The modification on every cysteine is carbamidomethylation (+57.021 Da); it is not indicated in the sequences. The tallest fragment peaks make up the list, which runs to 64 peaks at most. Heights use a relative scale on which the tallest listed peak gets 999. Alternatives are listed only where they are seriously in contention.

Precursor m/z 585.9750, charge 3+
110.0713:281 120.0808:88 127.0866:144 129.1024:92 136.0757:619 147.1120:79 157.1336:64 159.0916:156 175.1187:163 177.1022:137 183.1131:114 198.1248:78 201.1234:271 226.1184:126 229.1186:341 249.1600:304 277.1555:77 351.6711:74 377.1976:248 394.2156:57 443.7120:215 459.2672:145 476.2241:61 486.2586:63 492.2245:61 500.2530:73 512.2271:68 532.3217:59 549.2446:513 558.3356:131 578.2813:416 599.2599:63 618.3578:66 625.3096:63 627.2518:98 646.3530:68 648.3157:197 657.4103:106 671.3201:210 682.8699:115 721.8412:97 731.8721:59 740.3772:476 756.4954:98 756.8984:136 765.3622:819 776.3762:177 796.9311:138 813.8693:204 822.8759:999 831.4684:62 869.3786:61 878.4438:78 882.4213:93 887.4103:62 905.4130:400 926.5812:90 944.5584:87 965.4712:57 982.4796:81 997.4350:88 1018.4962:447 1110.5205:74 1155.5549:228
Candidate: YLDGEDHGIVVVGINR
Confidence: almost certain, 99%
Runners-up: none
Modifications: none | Molecular formula: C77H122N22O25 | Monoisotopic mass: 1754.8951 Da | Matched intensity: 24% | Bond coverage: 9 of 15 | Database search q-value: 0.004 | Precursor neutral mass: 1754.903 Da | Order not shown by the fragments: G4-D6, G8-V10, G13-N15
Marked peaks:
110.0713 281 Imm-H
120.0808 88 unassigned
127.0866 144 unassigned
129.1024 92 unassigned
136.0757 619 Imm-Y
147.1120 79 unassigned
157.1336 64 unassigned
159.0916 156 unassigned
175.1187 163 y1
177.1022 137 unassigned
183.1131 114 unassigned
198.1248 78 unassigned
201.1234 271 unassigned
226.1184 126 unassigned
229.1186 341 unassigned
249.1600 304 a2
277.1555 77 b2
351.6711 74 unassigned
377.1976 248 unassigned
394.2156 57 unassigned
443.7120 215 unassigned
459.2672 145 y4
476.2241 61 unassigned
486.2586 63 unassigned
492.2245 61 unassigned
500.2530 73 unassigned
512.2271 68 unassigned
532.3217 59 y10^2+
549.2446 513 unassigned
558.3356 131 y5
578.2813 416 unassigned
599.2599 63 unassigned
618.3578 66 unassigned
625.3096 63 unassigned
627.2518 98 unassigned
646.3530 68 unassigned
648.3157 197 unassigned
657.4103 106 y6
671.3201 210 unassigned
682.8699 115 y13^2+
721.8412 97 unassigned
731.8721 59 y14-NH3^2+
740.3772 476 y14^2+
756.4954 98 unassigned
756.8984 136 unassigned
765.3622 819 unassigned
776.3762 177 unassigned
796.9311 138 y15^2+
813.8693 204 unassigned
822.8759 999 unassigned
831.4684 62 unassigned
869.3786 61 unassigned
878.4438 78 unassigned
882.4213 93 unassigned
887.4103 62 unassigned
905.4130 400 unassigned
926.5812 90 y9
944.5584 87 unassigned
965.4712 57 unassigned
982.4796 81 unassigned
997.4350 88 unassigned
1018.4962 447 unassigned
1110.5205 74 unassigned
1155.5549 228 unassigned

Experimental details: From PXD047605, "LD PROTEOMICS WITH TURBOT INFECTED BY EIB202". Biological source: Scophthalmus maximus. Digestion enzyme: trypsin. Data were collected with HCD fragmentation on Q Exactive HF.